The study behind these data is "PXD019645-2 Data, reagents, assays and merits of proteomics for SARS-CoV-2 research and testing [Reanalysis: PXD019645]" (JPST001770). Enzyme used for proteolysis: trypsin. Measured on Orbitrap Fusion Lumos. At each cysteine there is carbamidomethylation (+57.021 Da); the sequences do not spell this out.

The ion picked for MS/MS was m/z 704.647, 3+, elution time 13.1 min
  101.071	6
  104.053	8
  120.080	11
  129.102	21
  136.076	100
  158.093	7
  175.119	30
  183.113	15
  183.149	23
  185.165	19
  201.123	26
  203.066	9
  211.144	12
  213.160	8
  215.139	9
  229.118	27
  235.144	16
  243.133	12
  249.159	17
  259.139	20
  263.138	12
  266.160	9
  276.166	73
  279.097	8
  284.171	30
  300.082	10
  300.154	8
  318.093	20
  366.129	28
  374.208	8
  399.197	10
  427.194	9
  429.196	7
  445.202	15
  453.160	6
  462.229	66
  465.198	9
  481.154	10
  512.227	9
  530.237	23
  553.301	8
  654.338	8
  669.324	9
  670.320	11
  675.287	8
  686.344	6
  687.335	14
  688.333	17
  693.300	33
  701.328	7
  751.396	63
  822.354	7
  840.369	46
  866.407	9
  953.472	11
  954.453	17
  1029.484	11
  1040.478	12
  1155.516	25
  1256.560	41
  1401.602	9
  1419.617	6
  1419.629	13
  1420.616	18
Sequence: LDSDYVYTDSLFYMDHK
Match probability: 99%
Modifications: none
Formula: C96H134N20O32S
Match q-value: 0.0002
Stretches of unproven order: L1-D2, S3-Y7, S10-L11, H16-K17
Marked peaks: [(136.076, "imm Y"), (840.369, "y6"), (1256.560, "y10"), (284.171, "y2"), (366.129, "int. SDY"), (229.118, "b2"), (201.123, "a2"), (1155.516, "y9"), (530.237, "y4"), (129.102, "y1-H2O"), (318.093, "int. DSD"), (1419.629, "b12"), (1040.478, "y8"), (120.080, "imm F"), (481.154, "int. DSDY"), (399.197, "y3"), (300.082, "int. DSD-H2O"), (266.160, "y2-H2O"), (512.227, "y4-H2O"), (465.198, "int. SDYV"), (104.053, "imm M"), (822.354, "y6-H2O")]